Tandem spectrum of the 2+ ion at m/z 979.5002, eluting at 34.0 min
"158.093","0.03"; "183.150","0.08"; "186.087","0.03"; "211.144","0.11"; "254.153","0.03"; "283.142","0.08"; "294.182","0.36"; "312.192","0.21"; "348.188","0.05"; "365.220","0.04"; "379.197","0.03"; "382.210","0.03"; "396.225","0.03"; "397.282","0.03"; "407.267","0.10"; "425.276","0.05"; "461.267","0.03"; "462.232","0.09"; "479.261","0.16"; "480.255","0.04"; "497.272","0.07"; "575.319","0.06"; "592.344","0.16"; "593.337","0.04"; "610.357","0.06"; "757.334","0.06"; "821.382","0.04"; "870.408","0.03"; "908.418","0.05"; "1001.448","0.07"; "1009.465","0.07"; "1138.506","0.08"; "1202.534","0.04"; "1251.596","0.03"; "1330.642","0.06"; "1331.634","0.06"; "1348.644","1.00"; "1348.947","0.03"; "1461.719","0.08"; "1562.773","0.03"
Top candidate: NAPLTIPIETSNDMINSK (99%)
PTMs: none; Monoisotopic mass: 1956.9826 Da; Share of listed intensity explained: 81%; Observed mass: 1956.986 Da
Labelled peaks:
348.188	y3
461.267	y4
821.382	y7
908.418	y8
1009.465	y9
1138.506	y10
1251.596	y11
1348.644	y12
1461.719	y13
1562.773	y14
186.087	b2
283.142	b3
396.225	b4
497.272	b5
610.357	b6
1330.642	y12-H2O
379.197	b4-NH3
479.261	b5-H2O
592.344	b6-H2O
593.337	b6-NH3
158.093	a2
183.150	int PL-CO
211.144	int PL
294.182	int PLT-H2O
312.192	int PLT
425.276	int PLTI

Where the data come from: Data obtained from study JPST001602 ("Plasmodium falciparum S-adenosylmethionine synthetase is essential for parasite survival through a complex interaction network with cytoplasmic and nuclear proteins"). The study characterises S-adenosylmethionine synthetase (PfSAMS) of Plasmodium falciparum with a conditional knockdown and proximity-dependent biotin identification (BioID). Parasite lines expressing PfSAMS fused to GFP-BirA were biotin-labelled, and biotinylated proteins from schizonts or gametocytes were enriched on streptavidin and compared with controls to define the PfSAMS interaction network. Recorded for this sample: organism: Plasmodium falciparum; strain: NF54; extract: streptavidin pull-down of biotinylated proteins; method: nanoLC-MS/MS Orbitrap Exploris 480 DDA positive mode. The sample was digested using trypsin. Fragmentation type: HCD.